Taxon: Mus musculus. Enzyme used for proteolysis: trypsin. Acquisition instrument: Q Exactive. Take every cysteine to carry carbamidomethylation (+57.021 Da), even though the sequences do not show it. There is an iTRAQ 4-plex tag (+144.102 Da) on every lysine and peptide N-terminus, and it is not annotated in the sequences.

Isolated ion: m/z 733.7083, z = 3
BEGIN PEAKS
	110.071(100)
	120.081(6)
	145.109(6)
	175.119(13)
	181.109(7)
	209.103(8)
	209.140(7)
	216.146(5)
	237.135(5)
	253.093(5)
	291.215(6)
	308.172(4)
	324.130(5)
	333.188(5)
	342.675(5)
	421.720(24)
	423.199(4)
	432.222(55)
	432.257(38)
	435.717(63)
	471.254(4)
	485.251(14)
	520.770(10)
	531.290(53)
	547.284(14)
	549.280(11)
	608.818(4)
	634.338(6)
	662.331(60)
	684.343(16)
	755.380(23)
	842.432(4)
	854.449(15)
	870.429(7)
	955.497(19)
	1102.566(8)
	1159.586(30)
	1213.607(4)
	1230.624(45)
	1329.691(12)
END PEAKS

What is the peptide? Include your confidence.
{"ATDVMAHVAGFTVAHDVSAR": 0.99}

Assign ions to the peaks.
| m/z | ion |
|---|---|
| 110.07 | imm H |
| 435.72 | b(7)(2+) |
| 662.33 | b(5) |
| 432.22 | b(3) |
| 531.29 | b(4) |
| 1230.62 | y(12) |
| 432.26 | y(4) |
| 1159.59 | y(11) |
| 755.38 | y(7) |
| 955.50 | y(9) |
| 684.34 | y(6) |
| 854.45 | y(8) |
| 547.28 | y(5) |
| 485.25 | b(8)(2+) |
| 175.12 | y(1) |
| 1329.69 | y(13) |
| 549.28 | b(10)(2+) |
| 520.77 | b(9)(2+) |
| 209.10 | internal AH |
| 1102.57 | y(10) |
| 870.43 | b(7) |
| 209.14 | internal HV-28 |
| 181.11 | internal AH-28 |
| 120.08 | imm F |
| 634.34 | a(5) |
| 145.11 | intact tag |
| 324.13 | internal AHD |
| 253.09 | internal HD |
| 333.19 | y(3) |
| 216.15 | b(1) |
| 237.14 | internal HV |
| 342.68 | y(6)(2+) |
| 1213.61 | y(12)-17 |
| 423.20 | internal VAHD |
| 308.17 | internal AHV |
| 842.43 | a(7) |